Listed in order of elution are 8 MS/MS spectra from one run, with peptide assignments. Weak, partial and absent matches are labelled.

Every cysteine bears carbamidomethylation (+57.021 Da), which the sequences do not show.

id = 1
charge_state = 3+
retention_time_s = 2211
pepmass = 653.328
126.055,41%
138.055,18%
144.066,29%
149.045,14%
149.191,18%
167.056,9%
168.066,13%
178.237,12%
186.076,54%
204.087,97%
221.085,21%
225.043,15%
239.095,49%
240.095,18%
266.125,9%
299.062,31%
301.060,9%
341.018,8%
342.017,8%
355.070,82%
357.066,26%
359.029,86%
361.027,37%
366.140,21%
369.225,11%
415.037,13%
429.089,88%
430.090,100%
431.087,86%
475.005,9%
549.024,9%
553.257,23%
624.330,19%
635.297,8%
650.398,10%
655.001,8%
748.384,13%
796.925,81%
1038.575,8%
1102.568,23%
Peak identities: nothing assigned
Peptide candidates: no reliable match

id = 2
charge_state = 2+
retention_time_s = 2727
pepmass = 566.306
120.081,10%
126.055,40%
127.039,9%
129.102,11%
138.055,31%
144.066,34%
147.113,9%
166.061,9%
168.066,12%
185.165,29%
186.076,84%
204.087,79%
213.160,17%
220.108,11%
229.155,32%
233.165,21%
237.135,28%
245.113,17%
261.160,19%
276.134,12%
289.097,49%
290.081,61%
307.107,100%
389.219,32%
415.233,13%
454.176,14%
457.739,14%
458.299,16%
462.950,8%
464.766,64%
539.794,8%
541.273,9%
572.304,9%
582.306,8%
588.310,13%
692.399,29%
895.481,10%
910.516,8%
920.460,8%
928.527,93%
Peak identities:
m/z 147.113: y1 +K
m/z 458.299: y4 +PTL
m/z 692.399: y6 +SF
m/z 415.233: y7++ +H
m/z 237.135: b2 +VH
m/z 129.102: y1-H2O
m/z 138.055: ox HexNAc fragment
m/z 144.066: ox HexNAc fragment
m/z 168.066: ox HexNAc-2H2O
m/z 186.076: ox HexNAc-H2O
m/z 204.087: ox HexNAc
m/z 464.766: Y0++
m/z 928.527: Y0
m/z 120.081: imm. F
Peptide candidates:
* VHSFPTLK + O-linked sugar of composition HexNAc1 (+203.079 Da) (site open), probable

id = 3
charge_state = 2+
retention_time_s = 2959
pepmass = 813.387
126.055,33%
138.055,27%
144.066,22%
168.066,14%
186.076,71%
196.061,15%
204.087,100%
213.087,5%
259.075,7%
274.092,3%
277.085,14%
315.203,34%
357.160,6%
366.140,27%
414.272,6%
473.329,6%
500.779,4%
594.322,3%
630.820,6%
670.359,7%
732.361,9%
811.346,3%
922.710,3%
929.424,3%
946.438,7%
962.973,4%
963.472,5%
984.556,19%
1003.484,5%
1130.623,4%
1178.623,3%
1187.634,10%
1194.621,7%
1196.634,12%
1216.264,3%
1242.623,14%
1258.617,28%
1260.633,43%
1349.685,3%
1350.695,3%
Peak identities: nothing assigned
Peptide candidates: unassigned

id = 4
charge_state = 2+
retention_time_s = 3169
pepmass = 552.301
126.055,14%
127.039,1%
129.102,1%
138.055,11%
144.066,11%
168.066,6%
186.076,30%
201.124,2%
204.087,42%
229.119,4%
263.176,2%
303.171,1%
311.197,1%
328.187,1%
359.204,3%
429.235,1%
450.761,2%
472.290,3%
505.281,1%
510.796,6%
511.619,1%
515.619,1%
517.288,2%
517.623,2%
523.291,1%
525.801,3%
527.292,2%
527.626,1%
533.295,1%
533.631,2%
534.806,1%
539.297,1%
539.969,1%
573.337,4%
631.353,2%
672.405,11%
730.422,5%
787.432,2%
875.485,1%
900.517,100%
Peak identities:
m/z 359.204: y3 +SPR
m/z 472.290: y4 +L
m/z 573.337: y5 +T
m/z 672.405: y6 +V
m/z 787.432: y7 +D
m/z 229.119: b2 +ID
m/z 328.187: b3 +V
m/z 429.235: b4 +T
m/z 201.124: a2
m/z 138.055: ox HexNAc fragment
m/z 144.066: ox HexNAc fragment
m/z 168.066: ox HexNAc-2H2O
m/z 186.076: ox HexNAc-H2O
m/z 204.087: ox HexNAc
m/z 450.761: Y0++
m/z 900.517: Y0
Peptide candidates:
* IDVTLSPR plus O-linked sugar of composition HexNAc1 (+203.079 Da), site not determined, probable

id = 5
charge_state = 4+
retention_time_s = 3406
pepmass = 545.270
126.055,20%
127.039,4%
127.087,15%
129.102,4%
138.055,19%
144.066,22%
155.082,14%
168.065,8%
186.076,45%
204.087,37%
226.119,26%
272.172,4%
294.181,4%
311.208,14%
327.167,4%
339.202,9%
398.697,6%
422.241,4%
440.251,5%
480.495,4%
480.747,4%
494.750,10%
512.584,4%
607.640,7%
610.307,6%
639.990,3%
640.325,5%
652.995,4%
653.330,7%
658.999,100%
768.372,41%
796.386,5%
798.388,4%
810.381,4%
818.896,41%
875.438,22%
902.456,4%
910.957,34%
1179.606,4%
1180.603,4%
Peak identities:
m/z 272.172: y2 +PR
m/z 610.307: y6
m/z 796.386: y7 +W
m/z 398.697: y7++
m/z 768.372: y13++
m/z 512.584: y13+++
m/z 818.896: y14++ +T
m/z 875.438: y15++ +L
m/z 910.957: y16++ +A
m/z 607.640: y16+++
m/z 639.990: y17+++ +P
m/z 155.082: b2 +GP
m/z 226.119: b3 +A
m/z 339.202: b4 +L
m/z 440.251: b5 +T
m/z 1179.606: b11
m/z 810.381: y14-NH3++
m/z 422.241: b5-H2O
m/z 127.087: a2
m/z 311.208: a4
m/z 138.055: ox HexNAc fragment
m/z 144.066: ox HexNAc fragment
m/z 168.065: ox HexNAc-2H2O
m/z 186.076: ox HexNAc-H2O
m/z 204.087: ox HexNAc
m/z 658.999: Y0+++
m/z 640.325: y17+++ 13C
m/z 1180.603: b11 13C
Peptide candidates:
* GPALTPIRDEEWGGHSPR, carrying O-linked sugar of composition HexNAc1 (+203.079 Da) at an undetermined site, probable

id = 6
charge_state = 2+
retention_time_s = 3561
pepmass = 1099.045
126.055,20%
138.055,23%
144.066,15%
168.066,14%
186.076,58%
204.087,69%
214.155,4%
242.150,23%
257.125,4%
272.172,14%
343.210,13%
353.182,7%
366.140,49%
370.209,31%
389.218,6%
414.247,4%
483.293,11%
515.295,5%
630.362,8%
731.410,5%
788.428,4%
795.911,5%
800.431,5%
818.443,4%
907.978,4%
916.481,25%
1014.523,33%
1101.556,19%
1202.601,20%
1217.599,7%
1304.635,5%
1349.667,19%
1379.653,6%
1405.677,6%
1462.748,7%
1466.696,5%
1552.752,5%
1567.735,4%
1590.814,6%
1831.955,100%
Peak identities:
m/z 272.172: y2 +PR
m/z 343.210: y3 +A
m/z 414.247: y4 +A
m/z 515.295: y5 +T
m/z 788.428: y8 +SSV
m/z 1014.523: y10 +PE
m/z 1101.556: y11 +S
m/z 1202.601: y12 +T
m/z 1349.667: y13 +F
m/z 1462.748: y14 +L
m/z 1590.814: y15 +Q
m/z 795.911: y15++
m/z 242.150: b2 +IQ
m/z 370.209: b3 +Q
m/z 483.293: b4 +L
m/z 630.362: b5 +F
m/z 731.410: b6 +T
m/z 818.443: b7 +S
m/z 353.182: b3-NH3
m/z 800.431: b7-H2O
m/z 214.155: a2
m/z 138.055: ox HexNAc fragment
m/z 144.066: ox HexNAc fragment
m/z 168.066: ox HexNAc-2H2O
m/z 186.076: ox HexNAc-H2O
m/z 204.087: ox HexNAc
m/z 366.140: ox HexHexNAc
m/z 916.481: Y0++
m/z 1831.955: Y0
m/z 257.125: int QQ
m/z 389.218: int QLF
Peptide candidates:
* IQQLFTSPESSVTAAPR + O-linked sugar of composition HexNAc1Hex1 (+365.132 Da) (site open), probable

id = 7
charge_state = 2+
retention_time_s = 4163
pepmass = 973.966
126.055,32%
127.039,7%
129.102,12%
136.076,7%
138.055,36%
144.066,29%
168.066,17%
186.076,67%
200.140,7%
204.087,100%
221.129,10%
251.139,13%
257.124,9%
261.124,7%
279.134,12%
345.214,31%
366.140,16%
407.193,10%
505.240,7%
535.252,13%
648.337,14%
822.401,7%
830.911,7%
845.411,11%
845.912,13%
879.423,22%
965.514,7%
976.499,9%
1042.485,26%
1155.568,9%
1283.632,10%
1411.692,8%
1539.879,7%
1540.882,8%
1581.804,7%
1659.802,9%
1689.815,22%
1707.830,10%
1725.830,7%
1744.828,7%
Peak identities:
m/z 345.214: y3 +PTK
m/z 822.401: y8
m/z 879.423: y9 +G
m/z 1042.485: y10 +Y
m/z 1155.568: y11 +L
m/z 1283.632: y12 +Q
m/z 1411.692: y13 +Q
m/z 129.102: y1-H2O
m/z 138.055: ox HexNAc fragment
m/z 144.066: ox HexNAc fragment
m/z 168.066: ox HexNAc-2H2O
m/z 186.076: ox HexNAc-H2O
m/z 204.087: ox HexNAc
m/z 366.140: ox HexHexNAc
m/z 1581.804: Y0
m/z 257.124: int QQ
m/z 136.076: imm. Y
Peptide candidates:
* GIQQLYGGESGFPTK + O-linked sugar of composition HexNAc1Hex1 (+365.132 Da) (site open), probable

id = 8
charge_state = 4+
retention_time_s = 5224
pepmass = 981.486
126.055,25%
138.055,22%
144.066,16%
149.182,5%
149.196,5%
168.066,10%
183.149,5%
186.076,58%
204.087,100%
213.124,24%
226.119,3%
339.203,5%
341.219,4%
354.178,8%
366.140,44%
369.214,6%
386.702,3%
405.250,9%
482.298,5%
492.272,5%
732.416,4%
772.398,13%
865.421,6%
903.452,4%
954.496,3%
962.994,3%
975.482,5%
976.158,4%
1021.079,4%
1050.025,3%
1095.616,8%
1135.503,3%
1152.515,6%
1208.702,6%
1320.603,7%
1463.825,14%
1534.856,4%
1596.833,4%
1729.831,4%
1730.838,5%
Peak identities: nothing assigned
Peptide candidates: not identified

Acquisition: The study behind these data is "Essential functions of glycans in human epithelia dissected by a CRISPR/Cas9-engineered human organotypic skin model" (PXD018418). The sample is from Homo sapiens. Experimental condition: run type: fraction series; strain: N/TERT-1 keratinocytes; material: cells; medium: Keratinocyte Serum-free Medium; extract: Jacalin LWAC O-GalNAc glycopeptide enrichment after neuraminidase; fraction: high pH fraction 3. Peptides were produced with trypsin as the protease. Mass spectrometer: Orbitrap Fusion Lumos.